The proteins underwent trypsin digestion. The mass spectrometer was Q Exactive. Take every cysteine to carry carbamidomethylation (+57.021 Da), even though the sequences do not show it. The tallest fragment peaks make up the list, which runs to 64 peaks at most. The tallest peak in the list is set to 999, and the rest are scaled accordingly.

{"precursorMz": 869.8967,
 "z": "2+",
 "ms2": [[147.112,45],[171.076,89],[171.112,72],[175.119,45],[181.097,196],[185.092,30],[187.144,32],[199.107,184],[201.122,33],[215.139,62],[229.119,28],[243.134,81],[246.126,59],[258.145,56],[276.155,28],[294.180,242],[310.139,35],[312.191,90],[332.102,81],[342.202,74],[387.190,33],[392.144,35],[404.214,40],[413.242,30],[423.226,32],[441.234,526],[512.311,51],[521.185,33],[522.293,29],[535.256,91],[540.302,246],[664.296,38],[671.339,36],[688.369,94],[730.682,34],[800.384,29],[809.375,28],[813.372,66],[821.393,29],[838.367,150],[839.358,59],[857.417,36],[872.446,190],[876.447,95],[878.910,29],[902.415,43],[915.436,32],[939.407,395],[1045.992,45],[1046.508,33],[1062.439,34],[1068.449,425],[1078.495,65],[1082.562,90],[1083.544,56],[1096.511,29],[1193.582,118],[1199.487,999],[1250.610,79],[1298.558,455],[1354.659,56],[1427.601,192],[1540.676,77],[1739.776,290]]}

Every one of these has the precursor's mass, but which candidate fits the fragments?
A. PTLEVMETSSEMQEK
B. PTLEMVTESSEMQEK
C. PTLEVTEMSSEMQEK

Which one? A, PTLEVMETSSEMQEK. Series b and y, matched ions: 18 for A, 14 for B and 14 for C.

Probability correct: 0.99
Peak labels: 147.112 -> y1; 171.112 -> a2; 181.097 -> b2-H2O; 187.144 -> int. TL-CO; 199.107 -> b2; 201.122 -> int. EV-CO; 215.139 -> int. TL; 229.119 -> int. EV; 243.134 -> int. LE; 258.145 -> y2-H2O; 276.155 -> y2; 294.180 -> b3-H2O; 312.191 -> b3; 342.202 -> int. LEV; 387.190 -> y3-NH3; 404.214 -> y3; 413.242 -> a4; 423.226 -> b4-H2O; 441.234 -> b4; 522.293 -> b5-H2O; 535.256 -> y4; 540.302 -> b5; 664.296 -> y5; 671.339 -> b6; 800.384 -> b7; 838.367 -> y7; 939.407 -> y8; 1068.449 -> y9; 1199.487 -> y10; 1298.558 -> y11; 1427.601 -> y12; 1540.676 -> y13